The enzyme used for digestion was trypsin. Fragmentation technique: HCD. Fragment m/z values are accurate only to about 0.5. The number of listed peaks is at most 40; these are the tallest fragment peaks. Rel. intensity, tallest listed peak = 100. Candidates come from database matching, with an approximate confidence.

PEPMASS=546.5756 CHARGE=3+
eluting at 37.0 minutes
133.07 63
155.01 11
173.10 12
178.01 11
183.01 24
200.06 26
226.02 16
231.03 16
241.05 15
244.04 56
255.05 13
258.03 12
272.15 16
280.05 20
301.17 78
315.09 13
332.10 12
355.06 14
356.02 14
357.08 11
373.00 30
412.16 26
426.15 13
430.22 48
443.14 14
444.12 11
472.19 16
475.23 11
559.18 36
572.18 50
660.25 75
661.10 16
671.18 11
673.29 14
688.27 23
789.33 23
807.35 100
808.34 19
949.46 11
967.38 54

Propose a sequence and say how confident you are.
AQDQEVC[Carbamidomethyl]FTEEGPK, very strong, 99%

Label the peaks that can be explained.
183.01 = b2-NH3, 200.06 = b2, 226.02 = y2-H2O, 244.04 = y2, 280.05 = y5++, 301.17 = y3, 315.09 = b3, 412.16 = y4-H2O, 426.15 = b4-NH3, 430.22 = y4, 443.14 = b4, 475.23 = y8-H2O++, 559.18 = y5, 572.18 = b5, 660.25 = y6, 661.10 = y6 iso1, 671.18 = b6, 789.33 = y7-H2O, 807.35 = y7, 808.34 = y7 iso1, 967.38 = y8

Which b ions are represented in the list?
b2, b3, b4, b5 and b6.

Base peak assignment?
The peak at m/z 807.35 is y7: the last 7 residues (FTEEGPK), charge 1+.

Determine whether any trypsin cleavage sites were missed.
No missed sites.

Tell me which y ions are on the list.
y2, y3, y4, y5, y6, y7 and y8.